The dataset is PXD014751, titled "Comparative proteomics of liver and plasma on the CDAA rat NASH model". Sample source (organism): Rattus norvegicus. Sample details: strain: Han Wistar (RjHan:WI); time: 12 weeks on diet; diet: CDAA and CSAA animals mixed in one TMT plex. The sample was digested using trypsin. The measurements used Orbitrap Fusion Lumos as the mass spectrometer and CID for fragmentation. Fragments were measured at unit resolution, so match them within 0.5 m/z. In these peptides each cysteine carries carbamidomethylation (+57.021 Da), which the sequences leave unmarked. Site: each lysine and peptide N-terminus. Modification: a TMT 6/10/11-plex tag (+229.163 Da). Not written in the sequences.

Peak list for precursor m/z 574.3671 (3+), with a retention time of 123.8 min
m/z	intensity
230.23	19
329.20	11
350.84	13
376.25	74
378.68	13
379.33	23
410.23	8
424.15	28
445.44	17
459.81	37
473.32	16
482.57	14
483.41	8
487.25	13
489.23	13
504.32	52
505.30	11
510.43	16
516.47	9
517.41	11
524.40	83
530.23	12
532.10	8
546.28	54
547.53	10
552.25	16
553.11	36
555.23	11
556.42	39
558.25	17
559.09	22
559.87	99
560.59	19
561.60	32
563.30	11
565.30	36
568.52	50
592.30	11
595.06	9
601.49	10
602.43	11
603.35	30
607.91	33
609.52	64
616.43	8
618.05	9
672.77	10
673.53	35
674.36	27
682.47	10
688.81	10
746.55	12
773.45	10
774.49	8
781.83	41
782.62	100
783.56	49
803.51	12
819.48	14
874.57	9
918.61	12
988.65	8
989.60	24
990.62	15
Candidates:
- KLFAEAVQK - confident
PTMs: only the fixed ones; Molecular formula: C72[13C]12H140N15[15N]3O19; Share of listed intensity explained: 37%; Bond coverage: 7 of 8; Protein match: Carbamoyl-phosphate synthase [ammonia], mitochondrial (Cps1, P07756); Residues: 1471-1479; Protein's organism: Rattus norvegicus; Observed mass: 1720.079 Da; Order not shown by the fragments: K1-L2
Fragment annotation: 376.25 [y(1)+] | 504.32 [y(2)+] | 603.35 [y(3)+] | 803.51 [y(5)+] | 874.57 [y(6)+] | 350.84 [b(2)++] | 918.61 [b(4)+] | 459.81 [b(4)++] | 524.40 [b(5)++] | 559.87 [b(6)++] | 609.52 [b(7)++] | 673.53 [b(8)++] | 487.25 [y(2)-NH3+] | 682.47 [b(2)-H2O+] | 819.48 [a(3)+] | 505.30 [y(2)+ M+1]